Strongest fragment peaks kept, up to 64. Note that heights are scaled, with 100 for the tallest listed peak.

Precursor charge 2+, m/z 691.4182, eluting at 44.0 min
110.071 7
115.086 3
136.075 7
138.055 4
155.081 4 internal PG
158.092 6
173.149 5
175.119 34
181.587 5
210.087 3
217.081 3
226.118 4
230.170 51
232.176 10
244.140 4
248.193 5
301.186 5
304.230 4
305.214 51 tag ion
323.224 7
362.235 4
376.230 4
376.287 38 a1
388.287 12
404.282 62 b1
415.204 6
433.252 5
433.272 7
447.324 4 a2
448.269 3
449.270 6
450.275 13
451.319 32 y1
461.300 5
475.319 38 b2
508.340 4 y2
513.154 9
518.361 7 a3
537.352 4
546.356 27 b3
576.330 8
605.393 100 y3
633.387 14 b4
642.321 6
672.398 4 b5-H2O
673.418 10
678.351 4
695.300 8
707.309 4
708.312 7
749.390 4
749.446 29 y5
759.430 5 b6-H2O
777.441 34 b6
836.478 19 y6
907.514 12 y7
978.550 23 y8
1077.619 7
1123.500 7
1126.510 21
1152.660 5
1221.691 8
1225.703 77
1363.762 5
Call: [TMTpro]-VAASGSPGK[TMTpro]
Estimated probability: 0.99
Could also be: none
PTMs: a TMTpro tag on the N-terminus and a TMTpro tag on K9 | Precursor mass error: -0.3 ppm | Share of listed intensity explained: 54% | Bonds covered: 7 of 8 | Protein match: Zinc finger CCCH-type antiviral protein 1 (Zc3hav1, Q3UPF5) | Precursor neutral mass: 1380.822 Da | Order taken from the database: G5-S6

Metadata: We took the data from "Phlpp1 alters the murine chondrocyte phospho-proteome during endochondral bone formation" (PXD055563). Sample from Mus musculus. Conditions of this sample: material: chondrocytes; extract: total protein (unenriched); fraction: 10. Proteins were digested with trypsin. Data acquired on Orbitrap Fusion Lumos.